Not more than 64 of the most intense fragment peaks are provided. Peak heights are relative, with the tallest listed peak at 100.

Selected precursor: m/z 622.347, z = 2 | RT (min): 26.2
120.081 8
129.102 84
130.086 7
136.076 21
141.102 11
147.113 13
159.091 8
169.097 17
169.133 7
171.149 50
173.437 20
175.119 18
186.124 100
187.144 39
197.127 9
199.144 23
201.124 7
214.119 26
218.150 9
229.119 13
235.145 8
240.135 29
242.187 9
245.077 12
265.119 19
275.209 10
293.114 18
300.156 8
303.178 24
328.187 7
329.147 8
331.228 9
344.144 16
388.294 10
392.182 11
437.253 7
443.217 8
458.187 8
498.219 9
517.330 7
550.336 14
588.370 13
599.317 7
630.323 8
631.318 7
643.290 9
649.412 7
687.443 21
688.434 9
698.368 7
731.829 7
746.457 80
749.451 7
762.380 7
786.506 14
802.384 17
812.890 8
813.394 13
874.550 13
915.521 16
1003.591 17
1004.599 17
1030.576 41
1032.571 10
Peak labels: 147.11 = y1, 275.21 = y2, 388.29 = y3, 517.33 = y4, 588.37 = y5, 687.44 = y6, 786.51 = y7, 1030.58 = y9, 214.12 = b2, 329.15 = b3, 458.19 = b4, 129.10 = y1-H2O, 130.09 = y1-NH3, 186.12 = a2, 300.16 = int. VAE, 328.19 = int. EVV, 344.14 = int. VDE, 443.22 = int. VDEV
Candidate: NVDEVVAELKK
ID confidence: 0.99
Modifications: none; Formula: C54H94N14O19; Monoisotopic mass: 1242.6820 Da; Intensity explained: 37%; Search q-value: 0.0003; Protein match: Carbamoyl phosphate synthase small chain (carA, Q8RG87); Residues: 137-147; Organism: Fusobacterium nucleatum; Precursor neutral mass: 1242.679 Da

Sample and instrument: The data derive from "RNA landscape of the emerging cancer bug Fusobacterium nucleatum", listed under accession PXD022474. The sample was sourced from Fusobacterium nucleatum subsp. nucleatum ATCC 23726. Sample conditions: strain: ATCC 23726. The protease used was trypsin. Acquisition: HCD on Orbitrap Fusion.